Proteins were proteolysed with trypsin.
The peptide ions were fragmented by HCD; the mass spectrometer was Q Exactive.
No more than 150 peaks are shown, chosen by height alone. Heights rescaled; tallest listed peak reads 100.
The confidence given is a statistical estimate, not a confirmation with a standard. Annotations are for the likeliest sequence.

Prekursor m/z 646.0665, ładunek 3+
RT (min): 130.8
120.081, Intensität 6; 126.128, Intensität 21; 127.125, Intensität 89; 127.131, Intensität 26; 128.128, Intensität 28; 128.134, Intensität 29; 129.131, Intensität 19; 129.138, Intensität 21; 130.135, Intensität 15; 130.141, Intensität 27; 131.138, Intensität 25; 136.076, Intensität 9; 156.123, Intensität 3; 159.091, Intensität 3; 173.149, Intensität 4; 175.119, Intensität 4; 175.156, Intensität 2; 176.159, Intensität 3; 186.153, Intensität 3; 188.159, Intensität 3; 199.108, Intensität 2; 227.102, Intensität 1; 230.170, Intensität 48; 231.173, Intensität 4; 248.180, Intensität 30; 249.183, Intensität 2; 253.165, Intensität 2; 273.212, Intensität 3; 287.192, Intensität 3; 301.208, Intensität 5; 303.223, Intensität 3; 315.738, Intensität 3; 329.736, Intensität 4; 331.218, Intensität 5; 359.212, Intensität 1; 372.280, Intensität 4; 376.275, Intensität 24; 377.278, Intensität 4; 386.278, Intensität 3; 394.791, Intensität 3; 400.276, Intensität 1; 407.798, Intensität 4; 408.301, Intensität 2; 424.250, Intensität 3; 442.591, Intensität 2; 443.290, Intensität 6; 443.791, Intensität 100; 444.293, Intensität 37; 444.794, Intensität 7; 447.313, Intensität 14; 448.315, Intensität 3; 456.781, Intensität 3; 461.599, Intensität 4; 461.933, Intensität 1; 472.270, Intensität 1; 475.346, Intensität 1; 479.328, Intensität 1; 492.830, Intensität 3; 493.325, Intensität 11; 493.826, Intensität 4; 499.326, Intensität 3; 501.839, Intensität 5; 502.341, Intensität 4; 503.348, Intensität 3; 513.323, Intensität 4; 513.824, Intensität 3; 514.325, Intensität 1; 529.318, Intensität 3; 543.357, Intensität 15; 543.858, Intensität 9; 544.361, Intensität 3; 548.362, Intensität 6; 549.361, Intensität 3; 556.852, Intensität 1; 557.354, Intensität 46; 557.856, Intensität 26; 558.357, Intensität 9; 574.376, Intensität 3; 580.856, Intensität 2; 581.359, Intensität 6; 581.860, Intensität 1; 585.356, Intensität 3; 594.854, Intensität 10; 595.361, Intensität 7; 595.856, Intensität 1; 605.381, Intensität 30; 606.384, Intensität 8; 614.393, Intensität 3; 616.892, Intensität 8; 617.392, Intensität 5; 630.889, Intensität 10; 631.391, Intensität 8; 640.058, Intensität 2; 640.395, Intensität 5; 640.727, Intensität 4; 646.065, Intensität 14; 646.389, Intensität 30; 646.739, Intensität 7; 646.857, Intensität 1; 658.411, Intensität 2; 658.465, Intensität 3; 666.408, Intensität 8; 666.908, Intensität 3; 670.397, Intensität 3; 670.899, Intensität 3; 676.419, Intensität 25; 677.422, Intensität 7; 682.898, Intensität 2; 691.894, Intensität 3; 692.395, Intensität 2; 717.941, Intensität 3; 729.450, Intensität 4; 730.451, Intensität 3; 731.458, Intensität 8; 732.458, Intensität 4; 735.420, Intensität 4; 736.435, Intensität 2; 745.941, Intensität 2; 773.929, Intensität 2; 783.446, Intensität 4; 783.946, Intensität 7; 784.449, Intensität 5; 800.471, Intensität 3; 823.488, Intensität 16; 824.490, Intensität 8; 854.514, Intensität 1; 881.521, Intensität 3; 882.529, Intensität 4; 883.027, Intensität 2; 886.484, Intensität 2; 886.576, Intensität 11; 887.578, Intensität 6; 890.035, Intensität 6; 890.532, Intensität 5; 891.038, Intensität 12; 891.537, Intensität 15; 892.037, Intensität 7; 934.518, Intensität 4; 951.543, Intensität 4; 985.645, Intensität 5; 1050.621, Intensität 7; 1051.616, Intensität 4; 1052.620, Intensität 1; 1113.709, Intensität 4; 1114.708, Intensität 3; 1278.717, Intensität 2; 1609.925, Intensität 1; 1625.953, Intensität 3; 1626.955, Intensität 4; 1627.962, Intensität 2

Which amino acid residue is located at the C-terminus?
It is lysine (K).

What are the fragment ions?
Imm-F: 120.081
reporter ion: 126.128
reporter ion: 127.125
reporter ion: 127.131
reporter ion: 128.128
reporter ion: 128.134
reporter ion: 129.131
reporter ion: 129.138
reporter ion: 130.135
reporter ion: 130.141
reporter ion: 131.138
whole tag: 230.170
whole tag+i: 231.173
a1: 273.212
b1: 301.208
b2(2+): 329.736
y1: 376.275
y1+i: 377.278
b3(2+): 386.278
b4(2+): 443.791
b4(2+)+i: 444.293
b4(2+)+2i: 444.794
y2: 447.313
y2+i: 448.315
b5(2+): 493.325
b5(2+)+i: 493.826
y3: 548.362
y3+i: 549.361
b6(2+): 557.354
b6(2+)+i: 557.856
b6(2+)+2i: 558.357
y4: 605.381
y4+i: 606.384
b7(2+): 630.889
b7(2+)+i: 631.391
parent-18(3+): 640.058
parent-17(3+): 640.395
parent-17(3+)+i: 640.727
parent(3+): 646.065
y5-18: 658.411
b2: 658.465
b8(2+): 666.408
b8(2+)+i: 666.908
y5: 676.419
y5+i: 677.422
b10-18(2+): 736.435
y6: 823.488
y6+i: 824.490
b4: 886.576
b4+i: 887.578
y7-17: 934.518
y7: 951.543
b5: 985.645
y8: 1050.621
y8+i: 1051.616
y8+2i: 1052.620
b6: 1113.709
b6+i: 1114.708
y10: 1278.717

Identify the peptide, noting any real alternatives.
[TMT6plex]-AK[TMT6plex]LDVQFAGTAK[TMT6plex] (confident)